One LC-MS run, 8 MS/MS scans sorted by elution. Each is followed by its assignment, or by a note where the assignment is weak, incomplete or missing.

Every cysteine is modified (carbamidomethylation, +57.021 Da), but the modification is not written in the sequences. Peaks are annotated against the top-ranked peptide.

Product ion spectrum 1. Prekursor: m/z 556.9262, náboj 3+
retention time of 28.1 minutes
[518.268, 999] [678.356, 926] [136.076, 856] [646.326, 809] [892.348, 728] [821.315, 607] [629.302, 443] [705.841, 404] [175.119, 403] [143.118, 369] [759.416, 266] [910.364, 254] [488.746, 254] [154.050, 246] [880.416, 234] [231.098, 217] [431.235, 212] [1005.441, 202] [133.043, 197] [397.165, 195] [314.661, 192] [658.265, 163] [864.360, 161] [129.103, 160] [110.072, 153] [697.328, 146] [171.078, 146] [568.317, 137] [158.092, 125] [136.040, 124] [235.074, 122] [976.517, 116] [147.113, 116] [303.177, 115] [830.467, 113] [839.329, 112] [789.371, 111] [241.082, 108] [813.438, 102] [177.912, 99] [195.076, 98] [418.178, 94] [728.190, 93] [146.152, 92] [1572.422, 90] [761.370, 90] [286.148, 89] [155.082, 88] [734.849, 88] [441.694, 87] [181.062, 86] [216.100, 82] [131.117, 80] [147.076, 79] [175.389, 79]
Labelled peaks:
- 518.268: y4
- 136.076: immonium Y
- 646.326: y5
- 892.348: b7-18
- 821.315: b6-18
- 629.302: y5-17
- 705.841: y11^2+
- 175.119: y1
- 759.416: y6
- 910.364: b7
- 488.746: y8-17^2+
- 231.098: a2
- 431.235: y3
- 1005.441: b8-18
- 133.043: immonium C(cam)
- 314.661: y5-18^2+
- 697.328: y11-17^2+
- 568.317: y9^2+
- 158.092: y1-17
- 303.177: y2
- 839.329: b6
- 241.082: b2-18
- 418.178: internal-CDK[Methyl]
- 761.370: y12-18^2+
- 286.148: y2-17
- 216.100: internal-QS
Candidate sequences:
- EECDK[Methyl]YALQSQQR | 0.85
Calculated monoisotopic mass: 1667.7573 Da
Explained intensity: 64%
Bond coverage: 9 of 12
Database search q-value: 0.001

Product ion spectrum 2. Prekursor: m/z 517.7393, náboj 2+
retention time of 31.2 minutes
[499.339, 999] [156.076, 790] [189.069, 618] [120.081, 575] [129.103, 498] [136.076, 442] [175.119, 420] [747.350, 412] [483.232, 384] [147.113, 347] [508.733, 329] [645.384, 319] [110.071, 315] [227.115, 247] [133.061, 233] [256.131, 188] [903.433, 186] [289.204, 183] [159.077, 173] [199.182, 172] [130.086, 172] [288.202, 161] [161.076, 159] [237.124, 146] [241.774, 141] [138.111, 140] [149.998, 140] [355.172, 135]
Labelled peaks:
- 156.076: y1
- 189.069: b2
- 136.076: immonium Y
- 747.350: y7
- 483.232: y5
- 508.733: precursor-18^2+
- 110.071: immonium H
- 227.115: y2
- 903.433: y9
- 161.076: a2
- 355.172: y3
Candidate sequences:
- MGVTYGAQAH | 0.99
Calculated monoisotopic mass: 1033.4651 Da
Explained intensity: 45%
Bond coverage: 7 of 9
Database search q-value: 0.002

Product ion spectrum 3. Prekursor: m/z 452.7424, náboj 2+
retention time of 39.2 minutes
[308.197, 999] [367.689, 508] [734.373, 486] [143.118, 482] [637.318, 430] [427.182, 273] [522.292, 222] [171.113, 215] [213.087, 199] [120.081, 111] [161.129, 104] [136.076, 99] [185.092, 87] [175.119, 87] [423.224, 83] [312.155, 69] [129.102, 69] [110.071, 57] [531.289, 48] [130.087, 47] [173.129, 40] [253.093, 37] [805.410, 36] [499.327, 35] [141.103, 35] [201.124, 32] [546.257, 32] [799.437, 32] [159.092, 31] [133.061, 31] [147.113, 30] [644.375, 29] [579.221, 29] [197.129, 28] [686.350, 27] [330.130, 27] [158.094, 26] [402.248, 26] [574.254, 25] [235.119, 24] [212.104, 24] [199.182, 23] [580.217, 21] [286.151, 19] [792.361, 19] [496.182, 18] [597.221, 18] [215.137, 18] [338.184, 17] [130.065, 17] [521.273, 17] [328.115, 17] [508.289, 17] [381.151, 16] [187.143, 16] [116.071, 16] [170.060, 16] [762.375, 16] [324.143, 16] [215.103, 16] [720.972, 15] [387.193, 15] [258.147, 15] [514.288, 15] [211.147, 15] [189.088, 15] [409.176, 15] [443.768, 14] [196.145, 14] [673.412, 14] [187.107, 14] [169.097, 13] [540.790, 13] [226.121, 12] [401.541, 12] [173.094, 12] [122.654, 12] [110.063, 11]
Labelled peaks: nothing assigned
Candidate sequences: unknown

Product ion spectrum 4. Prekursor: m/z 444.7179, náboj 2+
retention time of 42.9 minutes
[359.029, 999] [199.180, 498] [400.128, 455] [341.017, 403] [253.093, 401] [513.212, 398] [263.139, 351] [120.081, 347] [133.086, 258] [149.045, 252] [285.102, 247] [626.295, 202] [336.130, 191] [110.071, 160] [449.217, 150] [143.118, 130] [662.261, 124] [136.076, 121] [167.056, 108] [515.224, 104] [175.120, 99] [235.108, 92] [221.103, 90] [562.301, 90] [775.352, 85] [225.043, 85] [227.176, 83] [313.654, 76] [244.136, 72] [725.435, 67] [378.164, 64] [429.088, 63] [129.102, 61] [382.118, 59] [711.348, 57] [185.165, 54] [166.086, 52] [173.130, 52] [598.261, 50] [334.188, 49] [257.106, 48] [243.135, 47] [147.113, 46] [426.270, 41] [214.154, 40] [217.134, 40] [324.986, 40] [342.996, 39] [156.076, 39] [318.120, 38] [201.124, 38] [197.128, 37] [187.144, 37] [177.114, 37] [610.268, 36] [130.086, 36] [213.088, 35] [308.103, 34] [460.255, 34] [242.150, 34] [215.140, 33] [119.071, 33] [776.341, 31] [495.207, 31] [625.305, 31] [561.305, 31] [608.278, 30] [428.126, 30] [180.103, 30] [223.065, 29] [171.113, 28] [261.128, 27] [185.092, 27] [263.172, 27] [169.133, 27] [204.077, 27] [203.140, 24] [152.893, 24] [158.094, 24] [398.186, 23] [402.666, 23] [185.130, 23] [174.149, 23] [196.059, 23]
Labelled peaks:
- 199.180: a2
- 400.128: internal-M[Oxidation]HD
- 513.212: internal-IM[Oxidation]HD
- 263.139: y2
- 120.081: immonium F
- 626.295: b5
- 110.071: immonium H
- 662.261: y5
- 515.224: y4
- 562.301: b5-64
- 775.352: y6
- 227.176: b2
- 313.654: b5^2+
- 378.164: y3
- 711.348: y6-64
- 166.086: y1
- 598.261: y5-64
- 608.278: b5-18
- 398.186: internal-IM[Oxidation]H
Candidate sequences:
- IIM[Oxidation]HDPF | 0.99
Calculated monoisotopic mass: 887.4211 Da
Explained intensity: 37%
Bond coverage: 6 of 6
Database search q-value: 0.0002

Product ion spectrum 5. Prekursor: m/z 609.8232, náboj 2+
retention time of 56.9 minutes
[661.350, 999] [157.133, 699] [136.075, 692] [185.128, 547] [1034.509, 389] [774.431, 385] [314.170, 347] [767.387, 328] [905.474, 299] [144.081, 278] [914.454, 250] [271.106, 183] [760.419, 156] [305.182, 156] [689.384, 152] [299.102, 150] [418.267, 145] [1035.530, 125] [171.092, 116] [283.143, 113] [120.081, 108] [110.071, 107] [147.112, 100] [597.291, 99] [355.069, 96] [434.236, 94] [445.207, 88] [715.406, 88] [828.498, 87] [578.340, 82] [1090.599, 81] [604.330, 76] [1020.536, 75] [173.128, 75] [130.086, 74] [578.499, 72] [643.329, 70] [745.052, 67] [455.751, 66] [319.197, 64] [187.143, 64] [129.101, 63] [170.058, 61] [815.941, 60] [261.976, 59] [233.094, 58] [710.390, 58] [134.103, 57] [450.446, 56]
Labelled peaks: nothing assigned
Candidate sequences: unassigned

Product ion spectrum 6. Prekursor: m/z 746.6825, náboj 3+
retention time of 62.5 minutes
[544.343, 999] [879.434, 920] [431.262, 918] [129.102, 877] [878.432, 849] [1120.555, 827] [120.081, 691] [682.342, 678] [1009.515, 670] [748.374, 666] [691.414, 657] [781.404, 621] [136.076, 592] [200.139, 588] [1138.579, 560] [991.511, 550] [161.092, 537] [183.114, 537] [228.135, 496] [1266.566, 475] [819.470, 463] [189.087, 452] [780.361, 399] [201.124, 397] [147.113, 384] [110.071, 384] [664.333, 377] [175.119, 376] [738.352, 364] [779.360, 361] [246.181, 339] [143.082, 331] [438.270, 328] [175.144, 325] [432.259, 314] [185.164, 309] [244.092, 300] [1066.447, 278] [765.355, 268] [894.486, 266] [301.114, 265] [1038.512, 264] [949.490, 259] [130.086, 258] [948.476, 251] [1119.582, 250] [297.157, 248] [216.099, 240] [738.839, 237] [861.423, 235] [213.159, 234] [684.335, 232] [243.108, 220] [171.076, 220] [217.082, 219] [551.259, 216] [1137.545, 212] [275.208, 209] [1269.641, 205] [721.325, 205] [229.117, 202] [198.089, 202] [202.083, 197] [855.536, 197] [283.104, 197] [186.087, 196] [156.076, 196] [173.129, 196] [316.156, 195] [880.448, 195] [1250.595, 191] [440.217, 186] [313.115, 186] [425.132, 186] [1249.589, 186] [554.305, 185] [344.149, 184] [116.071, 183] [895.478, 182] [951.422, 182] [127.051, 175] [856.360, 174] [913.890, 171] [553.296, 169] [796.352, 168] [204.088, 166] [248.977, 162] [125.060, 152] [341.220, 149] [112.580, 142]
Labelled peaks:
- 129.102: y1-18
- 682.342: y5
- 781.404: y6
- 136.076: immonium Y
- 991.511: y8
- 161.092: a2
- 189.087: b2
- 147.113: y1
- 664.333: y5-18
- 438.270: y3
- 894.486: y7
- 130.086: y1-17
- 1119.582: y9
- 171.076: b2-18
- 275.208: y2
- 1250.595: y10
- 553.296: y4
Candidate sequences:
- TSQNSELNNMQD[Dehydrated]LVEDYKK | 0.60
- TSQNSE[Dehydrated]LNNMQDLVEDYKK | 0.10
- TSQNS[Dehydrated]ELNNMQDLVEDYKK | 0.10
Positional isomers that this scan does not fully resolve.

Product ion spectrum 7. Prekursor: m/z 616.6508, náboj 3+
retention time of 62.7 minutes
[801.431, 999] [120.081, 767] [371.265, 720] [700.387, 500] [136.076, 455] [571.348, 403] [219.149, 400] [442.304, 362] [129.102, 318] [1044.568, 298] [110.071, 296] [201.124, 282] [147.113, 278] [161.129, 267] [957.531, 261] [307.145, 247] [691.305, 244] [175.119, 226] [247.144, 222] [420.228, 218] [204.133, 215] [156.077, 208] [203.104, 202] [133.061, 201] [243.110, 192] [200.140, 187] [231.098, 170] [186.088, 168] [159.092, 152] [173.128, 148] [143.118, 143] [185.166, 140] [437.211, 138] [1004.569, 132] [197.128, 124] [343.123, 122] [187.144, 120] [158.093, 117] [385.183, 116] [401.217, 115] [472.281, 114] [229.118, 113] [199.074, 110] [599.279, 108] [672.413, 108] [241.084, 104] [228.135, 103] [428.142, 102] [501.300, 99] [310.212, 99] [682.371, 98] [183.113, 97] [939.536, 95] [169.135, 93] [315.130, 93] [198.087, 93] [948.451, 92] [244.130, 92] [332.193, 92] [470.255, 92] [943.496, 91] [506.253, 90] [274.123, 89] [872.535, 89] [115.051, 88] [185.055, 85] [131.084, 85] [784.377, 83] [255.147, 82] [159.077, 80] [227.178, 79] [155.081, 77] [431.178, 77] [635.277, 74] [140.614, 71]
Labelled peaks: nothing assigned
Candidate sequences: unknown

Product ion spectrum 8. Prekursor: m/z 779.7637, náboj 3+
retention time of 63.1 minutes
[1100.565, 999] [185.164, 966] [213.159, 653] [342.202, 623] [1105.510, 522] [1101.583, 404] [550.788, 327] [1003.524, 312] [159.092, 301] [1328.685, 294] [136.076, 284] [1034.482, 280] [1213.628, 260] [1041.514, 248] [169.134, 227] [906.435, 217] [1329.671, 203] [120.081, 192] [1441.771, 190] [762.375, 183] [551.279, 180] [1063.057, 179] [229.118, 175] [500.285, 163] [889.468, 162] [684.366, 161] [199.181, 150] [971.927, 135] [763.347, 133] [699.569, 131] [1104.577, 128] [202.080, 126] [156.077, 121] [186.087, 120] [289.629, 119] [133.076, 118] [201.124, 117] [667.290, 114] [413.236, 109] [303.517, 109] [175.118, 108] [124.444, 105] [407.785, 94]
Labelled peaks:
- 1100.565: y11
- 185.164: a2
- 213.159: b2
- 342.202: internal-LLD
- 550.788: y11^2+
- 1003.524: y10
- 1328.685: y13
- 1441.771: y14
- 1063.057: y22^2+
- 889.468: y9
- 684.366: b8
- 202.080: internal-SGG
Candidate sequences:
- LVGQGASAVLLDLPNSGGEAQAK[Methyl]K | 0.20
- LVGQGASAVLLDLPNSGGE[Methyl]AQAKK | 0.15
Positional isomers that this scan does not fully resolve.

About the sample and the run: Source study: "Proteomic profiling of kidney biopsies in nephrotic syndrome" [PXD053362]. The origin of the sample is Homo sapiens. Sample details: material: laser-microdissected kidney biopsy tissue (FFPE); clinical group: idiopathic nephrotic syndrome. Proteins were cut into peptides with trypsin. Peptides were fragmented with HCD and the spectra were recorded on Orbitrap Exploris 480.